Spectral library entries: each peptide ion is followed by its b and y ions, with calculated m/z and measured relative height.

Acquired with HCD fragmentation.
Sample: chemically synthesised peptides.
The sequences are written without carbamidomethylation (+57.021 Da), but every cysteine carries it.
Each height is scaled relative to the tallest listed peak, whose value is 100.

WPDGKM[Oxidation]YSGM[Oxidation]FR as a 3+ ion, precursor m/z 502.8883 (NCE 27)
175.119: 2 <y1>
322.187: 2 <y2>
469.223: 2 <y3>
491.210: 6 <b8^2>
526.244: 17 <y4>
554.749: 23 <y9^2>
584.283: 2 <b5>
612.263: 16 <y10^2>
613.276: 18 <y5>
660.789: 100 <y11^2>
776.340: 14 <y6>
923.375: 10 <y7>

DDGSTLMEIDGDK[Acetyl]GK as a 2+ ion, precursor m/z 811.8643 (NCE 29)
147.113: 10 <y1>
204.134: 15 <y2>
231.061: 19 <b2>
288.083: 24 <b3>
374.240: 27 <y3>
375.115: 6 <b4>
489.267: 4 <y4>
546.288: 42 <y5>
589.246: 11 <b6>
661.315: 52 <y6>
774.399: 54 <y7>
903.442: 65 <y8>
1034.482: 100 <y9>
1147.566: 38 <y10>
1248.614: 19 <y11>

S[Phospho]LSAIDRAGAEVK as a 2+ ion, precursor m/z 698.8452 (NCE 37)
147.113: 100 <y1>
246.181: 88 <y2>
281.090: 14 <b2>
365.714: 7 <y7^2>
368.122: 8 <b3>
375.224: 5 <y3>
446.261: 4 <y4>
479.769: 5 <y9^2>
503.282: 7 <y5>
515.288: 14 <y10^2>
558.804: 37 <y11^2>
574.320: 10 <y6>
615.346: 22 <y12^2>
730.421: 30 <y7>
845.448: 40 <y8>
958.532: 43 <y9>
1022.467: 4 <b10>
1029.569: 48 <y10>
1116.601: 47 <y11>
1151.509: 15 <b11>
1250.578: 3 <b12>